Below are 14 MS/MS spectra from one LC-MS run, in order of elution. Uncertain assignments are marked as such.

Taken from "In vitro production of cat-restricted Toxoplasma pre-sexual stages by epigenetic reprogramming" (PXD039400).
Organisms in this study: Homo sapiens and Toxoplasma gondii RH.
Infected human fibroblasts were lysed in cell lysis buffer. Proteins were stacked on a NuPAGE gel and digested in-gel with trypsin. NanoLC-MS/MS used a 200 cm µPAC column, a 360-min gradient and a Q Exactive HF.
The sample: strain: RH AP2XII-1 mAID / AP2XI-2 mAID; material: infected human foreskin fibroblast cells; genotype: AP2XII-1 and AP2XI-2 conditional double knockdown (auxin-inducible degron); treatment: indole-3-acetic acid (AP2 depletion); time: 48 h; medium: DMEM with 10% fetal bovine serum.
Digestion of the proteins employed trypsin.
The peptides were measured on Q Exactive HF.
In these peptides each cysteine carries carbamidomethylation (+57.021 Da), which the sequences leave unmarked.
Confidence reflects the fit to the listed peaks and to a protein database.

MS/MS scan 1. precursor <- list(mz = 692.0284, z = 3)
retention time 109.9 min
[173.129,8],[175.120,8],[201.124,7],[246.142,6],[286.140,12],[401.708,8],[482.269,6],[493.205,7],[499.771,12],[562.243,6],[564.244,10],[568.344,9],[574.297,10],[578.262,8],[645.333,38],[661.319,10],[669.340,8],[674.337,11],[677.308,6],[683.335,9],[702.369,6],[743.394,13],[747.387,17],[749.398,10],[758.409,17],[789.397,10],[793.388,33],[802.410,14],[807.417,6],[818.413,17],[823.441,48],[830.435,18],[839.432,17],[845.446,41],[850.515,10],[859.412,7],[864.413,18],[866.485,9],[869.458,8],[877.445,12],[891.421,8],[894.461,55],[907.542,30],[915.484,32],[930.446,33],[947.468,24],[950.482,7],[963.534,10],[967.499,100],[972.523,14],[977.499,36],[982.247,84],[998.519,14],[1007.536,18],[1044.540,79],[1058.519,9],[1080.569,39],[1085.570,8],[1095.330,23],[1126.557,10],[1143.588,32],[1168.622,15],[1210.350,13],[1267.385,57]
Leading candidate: SASTASGLSPAVGAASLAQAEAR isolated at M+1
How sure: fairly confident
Modified residues: none; Theoretical neutral mass: 2072.0498 Da; Protein: Transcription factor/nuclear export subunit 2 (BN1205_018210, V4Z7M7); Neutral mass: 2073.063 Da (M+1 peak)
Identified fragments:
175.120: y1
562.243: b7
574.297: y5
645.333: y6
758.409: y7
845.446: y8
859.412: b10
930.446: b11
1044.540: y11

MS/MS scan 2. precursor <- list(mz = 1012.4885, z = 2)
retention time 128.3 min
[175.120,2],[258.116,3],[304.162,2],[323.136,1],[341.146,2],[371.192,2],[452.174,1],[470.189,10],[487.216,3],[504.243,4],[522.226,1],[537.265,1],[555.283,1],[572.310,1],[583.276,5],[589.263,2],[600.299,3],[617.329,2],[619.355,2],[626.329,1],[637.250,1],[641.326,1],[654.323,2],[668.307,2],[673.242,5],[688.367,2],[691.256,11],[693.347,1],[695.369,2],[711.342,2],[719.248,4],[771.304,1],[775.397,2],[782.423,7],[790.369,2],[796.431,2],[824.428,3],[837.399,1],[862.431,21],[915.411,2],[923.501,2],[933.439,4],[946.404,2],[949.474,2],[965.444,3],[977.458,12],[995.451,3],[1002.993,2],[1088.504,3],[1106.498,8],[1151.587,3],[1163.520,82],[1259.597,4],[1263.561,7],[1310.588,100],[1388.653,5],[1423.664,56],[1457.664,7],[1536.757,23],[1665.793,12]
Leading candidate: QTQELLFGEDSSAIAEER isolated at M+1
How sure: confident
Modified residues: none; Theoretical neutral mass: 2021.9542 Da; Neutral mass: 2022.962 Da (M+1 peak)
Identified fragments:
175.120: y1
304.162: y2
341.146: b3-NH3
371.192: int(QEL)
470.189: b4-NH3
487.216: b4
504.243: y4
583.276: b5-NH3
600.299: b5
617.329: y5
688.367: y6
695.369: b6-H2O
775.397: y7
862.431: y8
977.458: y9
1106.498: y10
1163.520: y11
1310.588: y12
1423.664: y13
1536.757: y14
1665.793: y15

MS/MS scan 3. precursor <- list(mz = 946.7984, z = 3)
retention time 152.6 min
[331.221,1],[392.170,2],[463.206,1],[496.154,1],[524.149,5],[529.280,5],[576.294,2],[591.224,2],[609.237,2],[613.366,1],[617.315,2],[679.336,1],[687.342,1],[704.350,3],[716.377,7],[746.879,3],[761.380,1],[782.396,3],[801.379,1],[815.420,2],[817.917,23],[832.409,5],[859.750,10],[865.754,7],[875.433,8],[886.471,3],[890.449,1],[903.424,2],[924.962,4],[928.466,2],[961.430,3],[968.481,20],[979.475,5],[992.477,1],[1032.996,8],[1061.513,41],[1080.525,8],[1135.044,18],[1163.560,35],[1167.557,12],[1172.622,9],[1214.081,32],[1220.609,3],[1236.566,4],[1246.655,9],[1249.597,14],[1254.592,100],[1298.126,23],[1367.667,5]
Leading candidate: ELPATGFGESVDAAGTTPQSSLFAGDRR isolated at M+1
How sure: confident
Modified residues: none; Theoretical neutral mass: 2836.3628 Da; Protein: Putative proteophosphoglycan 5, related protein (BN1205_045625, V5BCF9); Neutral mass: 2837.373 Da (M+1 peak)
Identified fragments:
331.221: y2
617.315: y11^2
704.350: y6-NH3
746.879: y14^2
782.396: y15^2
817.917: y16^2
865.754: y26^3
875.433: y17^2
924.962: y18^2
968.481: y19^2
1032.996: y20^2
1061.513: y21^2
1135.044: y22^2
1163.560: y23^2
1214.081: y24^2
1249.597: y25^2
1298.126: y26^2

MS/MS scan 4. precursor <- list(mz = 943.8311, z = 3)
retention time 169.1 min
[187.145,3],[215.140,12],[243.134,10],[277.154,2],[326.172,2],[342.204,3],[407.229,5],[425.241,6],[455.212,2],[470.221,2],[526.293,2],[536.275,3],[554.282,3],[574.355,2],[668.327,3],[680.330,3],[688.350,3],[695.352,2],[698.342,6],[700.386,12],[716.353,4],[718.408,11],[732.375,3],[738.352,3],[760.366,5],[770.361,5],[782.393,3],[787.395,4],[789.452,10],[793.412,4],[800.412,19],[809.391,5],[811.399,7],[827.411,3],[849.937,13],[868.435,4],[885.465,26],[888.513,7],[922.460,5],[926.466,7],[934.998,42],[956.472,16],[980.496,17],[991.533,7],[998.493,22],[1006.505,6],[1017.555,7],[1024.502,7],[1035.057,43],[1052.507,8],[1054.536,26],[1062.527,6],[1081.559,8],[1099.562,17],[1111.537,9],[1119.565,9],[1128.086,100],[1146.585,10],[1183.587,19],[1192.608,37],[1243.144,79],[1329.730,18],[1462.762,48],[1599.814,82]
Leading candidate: ELVTEGESIVAVHGMKEEVAGSSNLLK isolated at M+3
How sure: confident
Modified residues: none; Theoretical neutral mass: 2825.4481 Da; Protein: Pyruvate kinase (BN1205_077720, A0A0F7UWM4); Neutral mass: 2828.471 Da (M+3 peak)
Identified fragments:
187.145: y3^2
215.140: a2
243.134: b2
342.204: b3
425.241: b4-H2O
554.282: b5-H2O
574.355: y5
718.408: y7
789.452: y8
800.412: y15^2
849.937: y16^2
885.465: y17^2
888.513: y9
934.998: y18^2
991.533: y19^2
1017.555: y10
1035.057: y20^2
1119.565: y22-NH3^2
1128.086: y22^2
1192.608: y23^2
1243.144: y24^2
1462.762: y14
1599.814: y15

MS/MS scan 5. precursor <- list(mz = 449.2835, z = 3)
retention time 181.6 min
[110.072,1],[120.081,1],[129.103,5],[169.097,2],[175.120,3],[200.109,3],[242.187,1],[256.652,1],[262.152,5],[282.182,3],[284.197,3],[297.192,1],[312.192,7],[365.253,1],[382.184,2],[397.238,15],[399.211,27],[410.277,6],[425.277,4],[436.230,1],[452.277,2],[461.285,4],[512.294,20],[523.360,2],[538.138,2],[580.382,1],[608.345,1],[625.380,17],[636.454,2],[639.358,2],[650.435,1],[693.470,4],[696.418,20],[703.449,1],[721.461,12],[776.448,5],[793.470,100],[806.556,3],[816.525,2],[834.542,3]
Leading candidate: [+27.9949]-LGLLKPALIHSR
How sure: fairly confident
Modified residues: formylation on the N-terminus; Theoretical neutral mass: 1344.8242 Da; Neutral mass: 1344.829 Da
Identified fragments:
110.072: imm(H)
169.097: int(PA)
175.120: y1
200.109: y3^2
242.187: int(LK)
256.652: y4^2
262.152: y2
282.182: int(PAL)
284.197: a3
297.192: int(KPA)
312.192: b3
382.184: y3-NH3
397.238: y7^2
399.211: y3
410.277: int(LKPA)
425.277: b4
452.277: y8-H2O^2
461.285: y8^2
512.294: y4
625.380: y5
693.470: a7
696.418: y6
703.449: b7-H2O
721.461: b7
776.448: y7-NH3
793.470: y7
806.556: a8
834.542: b8

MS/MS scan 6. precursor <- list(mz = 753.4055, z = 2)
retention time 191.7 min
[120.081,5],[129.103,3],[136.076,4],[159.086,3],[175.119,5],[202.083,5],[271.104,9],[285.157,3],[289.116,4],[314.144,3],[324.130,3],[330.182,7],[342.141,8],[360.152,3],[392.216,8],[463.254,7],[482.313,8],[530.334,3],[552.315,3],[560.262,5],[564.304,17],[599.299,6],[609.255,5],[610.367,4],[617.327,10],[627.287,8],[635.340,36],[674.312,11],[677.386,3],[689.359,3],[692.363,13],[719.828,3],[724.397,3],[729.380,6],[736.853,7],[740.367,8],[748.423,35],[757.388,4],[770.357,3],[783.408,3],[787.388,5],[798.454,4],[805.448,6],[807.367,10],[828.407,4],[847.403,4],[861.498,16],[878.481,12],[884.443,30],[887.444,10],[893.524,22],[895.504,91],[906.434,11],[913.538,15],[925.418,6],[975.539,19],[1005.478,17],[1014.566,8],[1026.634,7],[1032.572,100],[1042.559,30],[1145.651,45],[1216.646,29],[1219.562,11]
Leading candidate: SNSALGNLIATATGSK isolated at M+1
How sure: confident
Modified residues: none; Theoretical neutral mass: 1503.7893 Da; Protein: Hydrolase (BN1205_073210, V4YVG3); Neutral mass: 1504.796 Da (M+1 peak)
Identified fragments:
129.103: y1-H2O
202.083: b2
271.104: b3-H2O
285.157: int(LGN)
289.116: b3
342.141: b4-H2O
360.152: b4
392.216: y4
463.254: y5
564.304: y6
617.327: y7-H2O
635.340: y7
740.367: b8-NH3
748.423: y8
757.388: b8
861.498: y9
1014.566: y11-H2O
1032.572: y11
1042.559: b11
1145.651: y12

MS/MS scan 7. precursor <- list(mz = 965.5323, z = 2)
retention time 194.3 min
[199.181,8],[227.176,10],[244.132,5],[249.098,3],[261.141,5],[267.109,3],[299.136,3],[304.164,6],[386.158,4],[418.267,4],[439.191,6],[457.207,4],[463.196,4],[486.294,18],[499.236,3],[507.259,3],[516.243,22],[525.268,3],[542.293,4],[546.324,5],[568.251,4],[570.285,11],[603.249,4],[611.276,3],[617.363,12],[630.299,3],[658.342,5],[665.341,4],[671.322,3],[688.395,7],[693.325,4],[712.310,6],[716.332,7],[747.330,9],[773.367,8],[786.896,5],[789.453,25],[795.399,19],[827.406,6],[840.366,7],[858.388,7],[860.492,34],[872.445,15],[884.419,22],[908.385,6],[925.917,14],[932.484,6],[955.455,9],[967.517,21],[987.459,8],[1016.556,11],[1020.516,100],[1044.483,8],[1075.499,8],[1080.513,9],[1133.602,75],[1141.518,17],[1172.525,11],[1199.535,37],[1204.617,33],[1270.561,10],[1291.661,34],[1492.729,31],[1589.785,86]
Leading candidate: ILLPSNSALCATAAQLASK isolated at M+1
How sure: confident
Modified residues: only the fixed ones; Theoretical neutral mass: 1928.0401 Da; Neutral mass: 1929.050 Da (M+1 peak)
Identified fragments:
199.181: a2
227.176: b2
299.136: int(PSN)
418.267: y4
457.207: int(PSNSA)
546.324: y5
570.285: int(PSNSAL)
617.363: y6
688.395: y7
786.896: y16-NH3^2
789.453: y8
795.399: y16^2
860.492: y9
1020.516: y10
1133.602: y11
1204.617: y12
1291.661: y13
1492.729: y15
1589.785: y16

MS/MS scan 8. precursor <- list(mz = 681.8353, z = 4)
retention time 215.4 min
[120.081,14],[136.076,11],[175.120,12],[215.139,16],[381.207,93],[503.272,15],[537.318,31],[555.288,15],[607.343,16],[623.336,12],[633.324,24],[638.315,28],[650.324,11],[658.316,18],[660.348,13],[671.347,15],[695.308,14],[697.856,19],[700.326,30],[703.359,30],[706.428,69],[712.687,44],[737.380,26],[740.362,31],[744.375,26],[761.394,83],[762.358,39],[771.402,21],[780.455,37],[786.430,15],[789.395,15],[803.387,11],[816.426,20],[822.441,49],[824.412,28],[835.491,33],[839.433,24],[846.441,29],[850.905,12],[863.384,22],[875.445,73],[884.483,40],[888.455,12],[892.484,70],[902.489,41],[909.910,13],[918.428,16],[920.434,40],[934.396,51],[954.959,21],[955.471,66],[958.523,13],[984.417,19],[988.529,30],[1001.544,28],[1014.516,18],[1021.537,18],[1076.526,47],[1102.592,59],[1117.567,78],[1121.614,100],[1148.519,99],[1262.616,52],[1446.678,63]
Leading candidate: GGLSAMAGGLGGFFNQERPDPGEFRR isolated at M+1
How sure: tentative
Neutral mass: 2723.312 Da (M+1 peak)
Identified fragments:
120.081: imm(F)
175.120: y1
381.207: y6^2
712.687: y19^3
744.375: y6-NH3
824.412: y13^2
954.959: y16^2
955.471: y8-H2O
1076.526: b13

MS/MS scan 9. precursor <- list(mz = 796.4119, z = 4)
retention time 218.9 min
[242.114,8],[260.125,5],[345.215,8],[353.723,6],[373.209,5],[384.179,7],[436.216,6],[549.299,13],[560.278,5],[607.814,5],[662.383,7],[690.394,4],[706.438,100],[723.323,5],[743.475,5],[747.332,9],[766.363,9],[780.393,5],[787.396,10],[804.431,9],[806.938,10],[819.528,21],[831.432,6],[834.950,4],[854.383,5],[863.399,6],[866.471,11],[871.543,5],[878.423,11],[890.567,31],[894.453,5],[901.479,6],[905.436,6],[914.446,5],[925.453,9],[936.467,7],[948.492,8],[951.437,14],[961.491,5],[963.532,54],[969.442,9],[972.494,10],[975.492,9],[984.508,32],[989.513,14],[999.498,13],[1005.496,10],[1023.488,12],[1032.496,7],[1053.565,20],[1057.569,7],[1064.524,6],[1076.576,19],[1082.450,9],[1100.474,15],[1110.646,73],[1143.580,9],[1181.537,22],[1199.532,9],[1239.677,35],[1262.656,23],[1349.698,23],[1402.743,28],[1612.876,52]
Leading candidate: GGAGPPRPPGLGEAPLGVDHSGELPGFLLSSSR isolated at M+1
How sure: fairly confident
Modified residues: none; Theoretical neutral mass: 3180.6316 Da; Neutral mass: 3181.618 Da (M+1 peak)
Identified fragments:
436.216: y4
549.299: y5
607.814: b14^2
662.383: y6
831.432: y25^3
866.471: y8
963.532: y9
975.492: y19-H2O^2
984.508: y19^2
1143.580: b13
1262.656: y12
1349.698: y13

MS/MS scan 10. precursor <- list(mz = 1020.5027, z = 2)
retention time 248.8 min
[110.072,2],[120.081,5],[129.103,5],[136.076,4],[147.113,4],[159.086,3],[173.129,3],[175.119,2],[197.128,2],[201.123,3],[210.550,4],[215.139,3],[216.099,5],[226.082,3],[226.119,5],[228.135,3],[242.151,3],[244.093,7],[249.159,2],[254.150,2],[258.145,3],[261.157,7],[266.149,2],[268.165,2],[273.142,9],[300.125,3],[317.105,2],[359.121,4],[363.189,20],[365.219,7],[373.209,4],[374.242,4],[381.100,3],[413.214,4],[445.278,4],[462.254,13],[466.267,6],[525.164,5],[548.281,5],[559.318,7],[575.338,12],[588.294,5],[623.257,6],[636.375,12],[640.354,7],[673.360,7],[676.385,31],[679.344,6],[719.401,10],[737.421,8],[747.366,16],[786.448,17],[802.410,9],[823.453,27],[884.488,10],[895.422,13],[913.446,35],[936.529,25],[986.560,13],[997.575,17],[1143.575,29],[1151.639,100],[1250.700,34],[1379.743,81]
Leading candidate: NEDGSGVEVSQLFTLVSEK isolated at M+2
How sure: confident
Modified residues: none; Theoretical neutral mass: 2036.9902 Da; Protein: DNA replication licensing factor, putative (BN1205_037560, A0A0F7VB69); Neutral mass: 2038.991 Da (M+2 peak)
Identified fragments:
120.081: imm(F)
129.103: y1-H2O
147.113: y1
197.128: int(TL-H2O)
215.139: int(TL)
216.099: a2
226.082: b2-H2O
242.151: int(QL)
244.093: b2
258.145: y2-H2O
261.157: int(LF)
359.121: b3
363.189: y3
462.254: y4
575.338: y5
676.385: y6
823.453: y7
936.529: y8
1151.639: y10
1250.700: y11
1379.743: y12

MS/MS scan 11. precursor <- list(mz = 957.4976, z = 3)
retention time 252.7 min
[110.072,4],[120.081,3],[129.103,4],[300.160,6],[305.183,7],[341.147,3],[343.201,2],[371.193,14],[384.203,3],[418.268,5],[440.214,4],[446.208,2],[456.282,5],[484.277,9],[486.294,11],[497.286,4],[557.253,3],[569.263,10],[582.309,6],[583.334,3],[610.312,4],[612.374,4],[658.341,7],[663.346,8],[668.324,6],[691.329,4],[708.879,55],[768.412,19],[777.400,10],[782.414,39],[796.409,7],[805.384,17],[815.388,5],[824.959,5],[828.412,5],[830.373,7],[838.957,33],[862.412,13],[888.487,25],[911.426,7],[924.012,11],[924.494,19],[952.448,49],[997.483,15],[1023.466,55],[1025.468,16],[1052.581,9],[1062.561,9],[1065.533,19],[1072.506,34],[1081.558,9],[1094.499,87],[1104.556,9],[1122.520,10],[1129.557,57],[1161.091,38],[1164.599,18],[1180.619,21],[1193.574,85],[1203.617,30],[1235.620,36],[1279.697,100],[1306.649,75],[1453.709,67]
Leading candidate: ALGELKPENVEVHFLVAACENMISAK isolated at M+1
How sure: confident
Modified residues: only the fixed ones; Theoretical neutral mass: 2868.4514 Da; Neutral mass: 2869.471 Da (M+1 peak)
Identified fragments:
110.072: imm(H)
120.081: imm(F)
129.103: y1-H2O
305.183: y3
341.147: int(PEN)
343.201: a4
371.193: b4
384.203: int(VHF)
418.268: y4
440.214: int(PENV)
446.208: int(NMIS)
456.282: a5
484.277: b5
497.286: int(VHFL)
582.309: b11-NH3^2
612.374: b6
663.346: y6
668.324: int(PENVEV)
708.879: b13^2
782.414: b14^2
838.957: b15^2
888.487: b16^2
924.012: b17^2
1023.466: y9
1072.506: y19-NH3^2
1094.499: y10
1129.557: y20^2
1161.091: b21^2
1180.619: b11
1193.574: y11
1279.697: b12
1306.649: y12
1453.709: y13

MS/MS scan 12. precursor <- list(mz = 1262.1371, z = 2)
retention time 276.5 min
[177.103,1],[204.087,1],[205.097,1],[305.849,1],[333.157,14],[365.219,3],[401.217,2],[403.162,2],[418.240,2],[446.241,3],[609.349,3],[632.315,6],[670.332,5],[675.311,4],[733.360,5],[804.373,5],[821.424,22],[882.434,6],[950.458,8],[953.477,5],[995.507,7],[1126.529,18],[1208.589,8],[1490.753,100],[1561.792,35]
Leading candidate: GFQIWTDLAPSVKEEPDLMFAK isolated at M+1
How sure: confident
Modified residues: none; Theoretical neutral mass: 2521.2563 Da; Neutral mass: 2522.260 Da (M+1 peak)
Identified fragments:
177.103: a2
205.097: b2
333.157: b3
365.219: y3
401.217: int(IWT)
403.162: int(WTD)
446.241: b4
609.349: y5
632.315: b5
733.360: b6
821.424: y7
950.458: y8
1490.753: y13
1561.792: y14

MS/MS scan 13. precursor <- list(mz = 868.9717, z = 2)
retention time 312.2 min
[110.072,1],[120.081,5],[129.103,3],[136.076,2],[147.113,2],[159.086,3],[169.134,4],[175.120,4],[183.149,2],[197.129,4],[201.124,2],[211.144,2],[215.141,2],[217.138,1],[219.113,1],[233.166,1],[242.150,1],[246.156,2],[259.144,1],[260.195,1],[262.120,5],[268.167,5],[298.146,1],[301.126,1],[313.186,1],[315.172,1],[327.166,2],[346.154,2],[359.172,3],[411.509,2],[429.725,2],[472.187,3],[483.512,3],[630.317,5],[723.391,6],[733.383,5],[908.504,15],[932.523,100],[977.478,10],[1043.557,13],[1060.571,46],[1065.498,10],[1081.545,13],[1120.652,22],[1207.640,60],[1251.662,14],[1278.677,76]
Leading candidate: FNPVAFQPLSFLEAR isolated at M+1
How sure: confident
Modified residues: none; Theoretical neutral mass: 1734.9093 Da; Protein: Chromatin assembly factor 1 subunit, putative (BN1205_024230, V5BKQ4); Neutral mass: 1735.929 Da (M+1 peak)
Identified fragments:
120.081: imm(F)
169.134: int(PV-CO)
175.120: y1
183.149: int(PL-CO)
197.129: int(PV)
201.124: int(LS)
211.144: int(PL)
219.113: int(AF)
246.156: y2
262.120: b2
268.167: int(PVA)
359.172: b3
932.523: y8
1043.557: y9-NH3
1060.571: y9
1207.640: y10
1278.677: y11

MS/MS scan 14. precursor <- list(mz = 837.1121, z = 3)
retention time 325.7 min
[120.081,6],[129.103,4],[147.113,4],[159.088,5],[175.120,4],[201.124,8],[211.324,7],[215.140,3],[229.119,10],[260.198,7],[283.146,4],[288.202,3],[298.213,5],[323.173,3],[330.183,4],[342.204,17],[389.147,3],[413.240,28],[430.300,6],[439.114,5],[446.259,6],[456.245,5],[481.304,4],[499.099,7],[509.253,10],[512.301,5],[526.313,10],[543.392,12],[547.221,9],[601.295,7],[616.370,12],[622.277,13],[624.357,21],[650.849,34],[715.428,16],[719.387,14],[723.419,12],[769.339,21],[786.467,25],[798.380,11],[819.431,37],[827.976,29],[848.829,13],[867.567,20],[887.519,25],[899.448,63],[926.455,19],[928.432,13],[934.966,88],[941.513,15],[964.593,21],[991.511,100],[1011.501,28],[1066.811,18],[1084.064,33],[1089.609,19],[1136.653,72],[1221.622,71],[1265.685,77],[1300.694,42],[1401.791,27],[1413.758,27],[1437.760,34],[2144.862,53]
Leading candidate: DILAILACAETAEGDKLVHAVAAR isolated at M+2
How sure: fairly confident
Modified residues: only the fixed ones; Theoretical neutral mass: 2506.3214 Da; Protein: Gamma interferon inducible lysosomal thiol reductase (GILT) protein (BN1205_084720, A0A0F7V0Q3); Neutral mass: 2508.314 Da (M+2 peak)
Identified fragments:
175.120: y1
201.124: a2
229.119: b2
298.213: int(ILA)
342.204: b3
413.240: b4
526.313: b5
624.357: y6
719.387: y14^2
723.419: y7
819.431: y16^2
899.448: y17^2
926.455: y18-NH3^2
934.966: y18^2
941.513: b9
964.593: y9
991.511: y19^2
1136.653: y11
1265.685: y12
1437.760: y14